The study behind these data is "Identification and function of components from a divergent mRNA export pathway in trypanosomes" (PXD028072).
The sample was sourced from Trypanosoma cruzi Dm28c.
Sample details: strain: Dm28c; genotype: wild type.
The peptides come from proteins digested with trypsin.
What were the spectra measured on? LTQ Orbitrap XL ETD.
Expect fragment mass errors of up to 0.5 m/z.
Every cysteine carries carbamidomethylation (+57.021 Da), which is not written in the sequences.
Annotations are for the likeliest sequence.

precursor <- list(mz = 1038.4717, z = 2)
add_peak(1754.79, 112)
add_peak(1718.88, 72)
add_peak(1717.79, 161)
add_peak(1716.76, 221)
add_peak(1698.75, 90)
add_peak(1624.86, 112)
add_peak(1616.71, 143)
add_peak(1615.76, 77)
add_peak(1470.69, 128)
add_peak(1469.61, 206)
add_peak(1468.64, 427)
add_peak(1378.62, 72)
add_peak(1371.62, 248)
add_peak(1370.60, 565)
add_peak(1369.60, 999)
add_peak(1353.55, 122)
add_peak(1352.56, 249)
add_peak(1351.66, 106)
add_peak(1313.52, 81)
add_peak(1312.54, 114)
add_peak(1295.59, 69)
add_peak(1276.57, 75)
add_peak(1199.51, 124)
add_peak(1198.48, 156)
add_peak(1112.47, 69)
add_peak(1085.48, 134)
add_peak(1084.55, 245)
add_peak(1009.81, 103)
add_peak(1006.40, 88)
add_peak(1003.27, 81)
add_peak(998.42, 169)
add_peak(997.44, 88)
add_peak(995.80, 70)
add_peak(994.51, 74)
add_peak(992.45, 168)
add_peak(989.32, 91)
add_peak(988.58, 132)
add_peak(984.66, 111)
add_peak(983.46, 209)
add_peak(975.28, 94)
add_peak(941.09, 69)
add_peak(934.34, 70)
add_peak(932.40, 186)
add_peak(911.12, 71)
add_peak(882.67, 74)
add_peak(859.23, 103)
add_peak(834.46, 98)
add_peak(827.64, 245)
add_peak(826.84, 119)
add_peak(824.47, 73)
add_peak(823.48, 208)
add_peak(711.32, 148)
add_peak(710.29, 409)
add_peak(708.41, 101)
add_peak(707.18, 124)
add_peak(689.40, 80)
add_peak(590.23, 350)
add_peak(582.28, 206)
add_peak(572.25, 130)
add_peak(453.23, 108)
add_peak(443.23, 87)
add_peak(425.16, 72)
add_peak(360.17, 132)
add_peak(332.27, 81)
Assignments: {"a3": 332.27, "b3": 360.17, "b4-H2O": 443.23, "y3": 453.23, "y4": 582.28, "b5-H2O": 590.23, "b6-H2O": 689.40, "y5": 710.29, "y5 isotope": 711.32, "y6": 823.48, "y6 isotope": 824.47, "y14++": 859.23, "y7": 983.46, "b9": 992.45, "y8": 1084.55, "y8 isotope": 1085.48, "y9": 1198.48, "y9 isotope": 1199.51, "y10-NH3": 1295.59, "y10": 1312.54, "y10 isotope": 1313.52, "y11-H2O": 1351.66, "y11-NH3": 1352.56, "y11-NH3 isotope": 1353.55, "y11": 1369.60, "y11 isotope": 1370.60, "y12": 1468.64, "y12 isotope": 1469.61, "y13": 1615.76, "y14-H2O": 1698.75, "y14": 1716.76, "y14 isotope": 1717.79, "b15": 1754.79}
What it could be:
1. [Acetyl]-M[Oxidation]AVTFVGNNTCIQEMFR (strong, 85%)
Mods: acetylation on the N-terminus and oxidation on M1; Elemental formula: C88H138N24O28S3; Mass error: +0.7 ppm; Bonds covered: 13 of 16; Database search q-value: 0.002; Neutral mass: 2074.929 Da; Stretches of unproven order: M1-V3, F16-R17